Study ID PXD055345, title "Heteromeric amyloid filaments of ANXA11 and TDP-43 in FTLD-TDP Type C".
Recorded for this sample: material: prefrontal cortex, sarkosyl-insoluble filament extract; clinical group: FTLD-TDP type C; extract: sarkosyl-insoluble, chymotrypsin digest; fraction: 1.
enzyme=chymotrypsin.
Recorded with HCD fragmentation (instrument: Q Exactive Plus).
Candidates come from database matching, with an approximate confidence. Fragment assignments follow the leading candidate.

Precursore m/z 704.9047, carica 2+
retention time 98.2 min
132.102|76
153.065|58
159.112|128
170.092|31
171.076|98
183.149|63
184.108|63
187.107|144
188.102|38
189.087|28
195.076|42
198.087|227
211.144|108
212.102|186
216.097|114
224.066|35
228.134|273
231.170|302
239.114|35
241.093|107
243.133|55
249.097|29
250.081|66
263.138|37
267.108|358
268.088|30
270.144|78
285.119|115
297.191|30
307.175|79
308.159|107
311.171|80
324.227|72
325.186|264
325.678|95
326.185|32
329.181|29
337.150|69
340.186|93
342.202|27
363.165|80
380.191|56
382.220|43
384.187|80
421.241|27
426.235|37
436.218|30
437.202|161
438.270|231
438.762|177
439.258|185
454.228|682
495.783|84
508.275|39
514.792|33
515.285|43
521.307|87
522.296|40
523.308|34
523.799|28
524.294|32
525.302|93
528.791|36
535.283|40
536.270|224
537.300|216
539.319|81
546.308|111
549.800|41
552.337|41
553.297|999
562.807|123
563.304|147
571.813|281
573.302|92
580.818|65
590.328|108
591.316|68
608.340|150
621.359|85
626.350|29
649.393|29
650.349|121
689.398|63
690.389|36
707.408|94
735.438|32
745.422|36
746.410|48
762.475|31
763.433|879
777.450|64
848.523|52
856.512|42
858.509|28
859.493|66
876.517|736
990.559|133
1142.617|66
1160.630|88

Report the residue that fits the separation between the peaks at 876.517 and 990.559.
Gap: 114.042 | Match: asparagine (N) | Residue mass: 114.043

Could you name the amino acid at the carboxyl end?
That is leucine or isoleucine (L/I).

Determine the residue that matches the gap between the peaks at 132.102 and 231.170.
The gap equals 99.068 and corresponds to valine (V), which has a residue mass of 99.068.

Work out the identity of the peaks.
[(132.102, "y1 +L"), (231.170, "y2 +V"), (856.512, "y8"), (212.102, "b2 +NP"), (325.186, "b3 +L"), (454.228, "b4 +E"), (553.297, "b5 +V"), (650.349, "b6 +P"), (763.433, "b7 +L"), (876.517, "b8 +L"), (990.559, "b9 +N"), (515.285, "y5-H2O"), (195.076, "b2-NH3"), (307.175, "b3-H2O"), (308.159, "b3-NH3"), (436.218, "b4-H2O"), (437.202, "b4-NH3"), (535.283, "b5-H2O"), (536.270, "b5-NH3"), (745.422, "b7-H2O"), (746.410, "b7-NH3"), (858.509, "b8-H2O"), (859.493, "b8-NH3"), (1160.630, "b11-H2O"), (184.108, "a2"), (297.191, "a3"), (426.235, "a4"), (525.302, "a5"), (735.438, "a7"), (848.523, "a8"), (159.112, "int. SV-CO"), (171.076, "int. TS-H2O"), (183.149, "int. PL-CO"), (187.107, "int. SV"), (188.102, "int. NT-CO"), (189.087, "int. TS"), (198.087, "int. NT-H2O"), (211.144, "int. PL"), (216.097, "int. NT"), (228.134, "int. LN"), (243.133, "int. LE"), (311.171, "int. LNT-H2O"), (324.227, "int. PLL"), (329.181, "int. LNT"), (340.186, "int. PLE"), (342.202, "int. LEV"), (438.270, "int. PLLN"), (439.258, "int. PLEV"), (539.319, "int. PLLNT"), (626.350, "int. PLLNTS"), (649.393, "int. PLEVPL")]

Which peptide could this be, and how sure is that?
1. NPLEVPLLNTSVL, very high

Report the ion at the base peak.
The identity of the m/z 553.297 peak is b5: the first 5 residues (NPLEV), charge 1+.